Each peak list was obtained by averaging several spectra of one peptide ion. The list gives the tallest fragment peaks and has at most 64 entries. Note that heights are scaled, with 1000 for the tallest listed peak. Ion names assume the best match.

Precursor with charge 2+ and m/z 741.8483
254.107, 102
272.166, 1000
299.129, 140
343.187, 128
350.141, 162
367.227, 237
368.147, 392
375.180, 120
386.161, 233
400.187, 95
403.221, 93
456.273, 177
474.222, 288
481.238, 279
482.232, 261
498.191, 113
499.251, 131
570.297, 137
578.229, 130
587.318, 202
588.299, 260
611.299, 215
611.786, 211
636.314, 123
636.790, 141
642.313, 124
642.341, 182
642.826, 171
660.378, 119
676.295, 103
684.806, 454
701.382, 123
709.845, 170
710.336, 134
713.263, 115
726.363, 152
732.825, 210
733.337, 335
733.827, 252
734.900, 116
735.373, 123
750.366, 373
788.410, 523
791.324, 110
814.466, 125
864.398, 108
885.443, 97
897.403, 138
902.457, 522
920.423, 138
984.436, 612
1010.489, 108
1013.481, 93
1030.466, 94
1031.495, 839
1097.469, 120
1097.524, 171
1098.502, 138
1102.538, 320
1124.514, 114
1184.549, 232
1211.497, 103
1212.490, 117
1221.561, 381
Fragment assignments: 272.166: y2, 474.222: y4, 587.318: y5, 750.366: y6, 897.403: y7, 984.436: y8, 1097.524: y9, 1184.549: y10, 636.314: y11^2, 684.806: y12^2, 299.129: b3, 386.161: b4, 499.251: b5, 733.337: b7, 1211.497: b11, 570.297: y5-NH3, 676.295: y12-NH3^2, 368.147: b4-H2O, 481.238: b5-H2O, 482.232: b5-NH3, 709.845: p-CH4SO^2, 732.825: p-H2O^2, 375.180: SSIS internal, 710.336: p-CH4SO^2 M+1, 1212.490: b11 M+1
Likeliest peptide: NPSSISM[Oxidation]YLSDPR
Match probability: 99%
Mods: oxidation on M7; Chemical formula: C62H99N17O23S; Calculated monoisotopic mass: 1481.6820 Da; Residues whose order the peaks leave open: S10-D11, P12-R13

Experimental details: Taxon: Zea mays. Dissociation method: CID.